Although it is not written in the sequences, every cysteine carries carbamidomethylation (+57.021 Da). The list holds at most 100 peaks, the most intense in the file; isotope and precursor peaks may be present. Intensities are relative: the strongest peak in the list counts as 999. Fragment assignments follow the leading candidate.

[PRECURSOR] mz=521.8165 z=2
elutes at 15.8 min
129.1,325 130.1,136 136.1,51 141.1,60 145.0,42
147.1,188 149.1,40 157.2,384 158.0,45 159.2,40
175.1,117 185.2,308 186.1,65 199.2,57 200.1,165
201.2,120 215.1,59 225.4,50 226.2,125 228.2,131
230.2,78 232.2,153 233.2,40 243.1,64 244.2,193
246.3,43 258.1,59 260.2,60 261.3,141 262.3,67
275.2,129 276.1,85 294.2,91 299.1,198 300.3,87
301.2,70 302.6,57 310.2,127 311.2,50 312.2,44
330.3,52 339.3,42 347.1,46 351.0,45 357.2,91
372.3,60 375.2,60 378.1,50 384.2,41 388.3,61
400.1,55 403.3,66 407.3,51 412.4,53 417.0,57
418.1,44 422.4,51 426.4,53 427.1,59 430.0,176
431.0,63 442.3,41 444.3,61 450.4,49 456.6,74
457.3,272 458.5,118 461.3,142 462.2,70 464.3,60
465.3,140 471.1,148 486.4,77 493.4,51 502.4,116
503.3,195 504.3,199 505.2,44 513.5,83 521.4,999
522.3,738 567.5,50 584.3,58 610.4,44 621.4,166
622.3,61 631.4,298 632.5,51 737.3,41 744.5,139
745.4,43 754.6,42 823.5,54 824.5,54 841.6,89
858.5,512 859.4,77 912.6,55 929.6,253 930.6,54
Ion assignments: 147.1 y1+, 275.2 y2+, 388.3 y3+, 502.4 y4+, 631.4 y5+, 744.5 y6+, 858.5 y7+, 430.0 y7++, 929.6 y8+, 185.2 b2+, 299.1 b3+, 129.1 y1-H2O+, 912.6 y8-NH3+, 157.2 a2+, 632.5 y5+ isotope, 745.4 y6+ isotope, 859.4 y7+ isotope, 930.6 y8+ isotope
Sequence: LANIENIKK (0.99)
Chemical formula: C46H83N13O14 | Bonds covered: 8 of 8 | Source protein: Protein GrpE 2 (grpE2, P57281) | Neutral mass: 1041.618 Da | Residues whose order the peaks leave open: none

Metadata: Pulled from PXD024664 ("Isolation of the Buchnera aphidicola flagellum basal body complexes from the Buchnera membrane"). Sample species: Buchnera aphidicola str. APS (Acyrthosiphon pisum). Tests a procedure to isolate flagellum basal body complexes from the membrane of the aphid endosymbiont Buchnera aphidicola. Samples were taken at five successive purification steps (lysate, pH 10, first spin, third spin, final pellet) and analysed by proteomics to follow the enrichment of flagellum-related proteins. Experimental condition: strain: APS (symbiont of Acyrthosiphon pisum); material: Buchnera cells isolated from pea aphids; host: Acyrthosiphon pisum line LSR1, 4th instar. Protease used: trypsin. Note that the instrument was Orbitrap Fusion. Fragment m/z values are accurate only to about 0.5.